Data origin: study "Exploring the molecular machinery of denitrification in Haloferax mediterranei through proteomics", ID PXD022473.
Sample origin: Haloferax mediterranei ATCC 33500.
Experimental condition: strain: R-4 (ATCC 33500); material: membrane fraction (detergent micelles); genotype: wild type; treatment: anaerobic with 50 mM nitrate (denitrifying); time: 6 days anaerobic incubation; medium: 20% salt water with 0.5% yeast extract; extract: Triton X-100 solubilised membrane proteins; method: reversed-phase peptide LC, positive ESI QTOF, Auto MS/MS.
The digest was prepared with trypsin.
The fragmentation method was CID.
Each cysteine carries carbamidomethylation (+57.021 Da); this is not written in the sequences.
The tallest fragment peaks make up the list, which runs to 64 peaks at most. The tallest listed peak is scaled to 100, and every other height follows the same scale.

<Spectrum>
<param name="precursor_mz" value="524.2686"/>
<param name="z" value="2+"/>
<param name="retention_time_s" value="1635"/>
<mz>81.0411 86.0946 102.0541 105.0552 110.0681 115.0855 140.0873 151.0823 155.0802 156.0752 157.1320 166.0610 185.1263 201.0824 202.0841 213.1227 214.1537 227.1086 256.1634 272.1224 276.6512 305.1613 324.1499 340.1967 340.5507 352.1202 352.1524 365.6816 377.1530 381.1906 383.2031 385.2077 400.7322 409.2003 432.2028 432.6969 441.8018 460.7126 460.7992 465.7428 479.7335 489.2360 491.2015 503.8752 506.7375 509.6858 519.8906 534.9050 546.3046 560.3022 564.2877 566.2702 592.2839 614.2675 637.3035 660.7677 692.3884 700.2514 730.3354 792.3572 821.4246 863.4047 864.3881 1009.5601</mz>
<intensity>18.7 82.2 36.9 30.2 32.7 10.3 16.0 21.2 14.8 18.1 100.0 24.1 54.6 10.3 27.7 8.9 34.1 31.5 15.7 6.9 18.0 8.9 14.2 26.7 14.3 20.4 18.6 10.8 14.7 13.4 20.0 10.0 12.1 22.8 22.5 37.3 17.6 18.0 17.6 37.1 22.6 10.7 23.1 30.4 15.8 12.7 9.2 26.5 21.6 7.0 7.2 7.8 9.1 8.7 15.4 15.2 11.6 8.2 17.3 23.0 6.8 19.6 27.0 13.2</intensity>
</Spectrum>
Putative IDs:
1. AIAAEHDLHA	98%
Precursor error: +7.8 ppm | Share of listed intensity explained: 33% | Bonds covered: 6 of 9 | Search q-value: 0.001 | From protein: Glutamine synthetase 3 (glnA3, I3R176) | Residues: 231-240 | Observed mass: 1046.523 Da | Peptide ends: one end was not made by the enzyme
Annotation: 86.0946 -> imm. L/I | 102.0541 -> imm. E | 157.1320 -> a2 | 185.1263 -> b2 | 256.1634 -> b3 | 272.1224 -> internal AAE | 340.1967 -> y3 | 385.2077 -> internal IAAE | 432.2028 -> y8²⁺ | 479.7335 -> b9²⁺ | 592.2839 -> y5 | 792.3572 -> y7 | 821.4246 -> b8 | 863.4047 -> y8